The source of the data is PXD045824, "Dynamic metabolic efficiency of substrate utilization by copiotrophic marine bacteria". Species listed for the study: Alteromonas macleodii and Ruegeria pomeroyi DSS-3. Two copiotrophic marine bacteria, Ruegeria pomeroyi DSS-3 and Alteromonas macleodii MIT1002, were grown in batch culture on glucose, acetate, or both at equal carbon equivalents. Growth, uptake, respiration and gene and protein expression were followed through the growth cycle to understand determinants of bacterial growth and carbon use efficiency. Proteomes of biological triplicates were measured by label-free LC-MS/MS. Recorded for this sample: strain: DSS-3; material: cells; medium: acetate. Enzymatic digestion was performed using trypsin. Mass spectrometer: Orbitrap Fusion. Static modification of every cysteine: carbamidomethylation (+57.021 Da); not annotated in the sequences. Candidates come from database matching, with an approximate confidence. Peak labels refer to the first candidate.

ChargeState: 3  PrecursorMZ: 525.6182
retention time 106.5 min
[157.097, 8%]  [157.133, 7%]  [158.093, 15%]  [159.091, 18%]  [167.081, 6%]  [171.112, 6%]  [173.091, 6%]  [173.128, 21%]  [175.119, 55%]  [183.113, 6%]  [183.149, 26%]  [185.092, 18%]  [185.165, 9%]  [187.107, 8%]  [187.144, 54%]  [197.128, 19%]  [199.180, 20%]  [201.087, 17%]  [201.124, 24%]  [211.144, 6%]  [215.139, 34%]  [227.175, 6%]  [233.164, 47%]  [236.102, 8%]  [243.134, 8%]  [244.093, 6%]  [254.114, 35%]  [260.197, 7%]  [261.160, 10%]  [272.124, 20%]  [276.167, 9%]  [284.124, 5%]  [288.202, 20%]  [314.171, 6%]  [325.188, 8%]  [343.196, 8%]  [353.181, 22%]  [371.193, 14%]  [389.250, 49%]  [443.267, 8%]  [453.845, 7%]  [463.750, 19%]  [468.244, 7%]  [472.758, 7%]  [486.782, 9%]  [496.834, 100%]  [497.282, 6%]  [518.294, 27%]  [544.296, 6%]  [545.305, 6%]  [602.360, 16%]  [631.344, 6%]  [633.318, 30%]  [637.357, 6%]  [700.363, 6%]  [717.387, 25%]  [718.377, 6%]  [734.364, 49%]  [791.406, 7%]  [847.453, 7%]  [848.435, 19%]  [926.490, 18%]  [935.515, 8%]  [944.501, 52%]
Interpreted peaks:
175.119	y1 +R
276.167	y2 +T
389.250	y3 +L
518.294	y4 +E
633.318	y5 +D
734.364	y6 +T
847.453	y7 +L
944.501	y8 +P
472.758	y8++
261.160	b2 +LF
631.344	b6
158.093	y1-NH3
926.490	y8-H2O
463.750	y8-H2O++
233.164	a2
254.114	int. PSS-H2O
272.124	int. PSS
371.193	int. PSSV
468.244	int. PSSVP
Best candidate: LFPSSVPLTDELTR
Estimated probability: 99%
Chemical formula: C71H115N17O23; Calculated monoisotopic mass: 1573.8352 Da; Precursor error: -1.5 ppm; Intensity explained: 42%; Source protein: ErfK/YbiS/YcfS/YnhG family protein/Tat domain protein (SPO0075, Q5LWL8); Species: Ruegeria pomeroyi; Precursor neutral mass: 1573.833 Da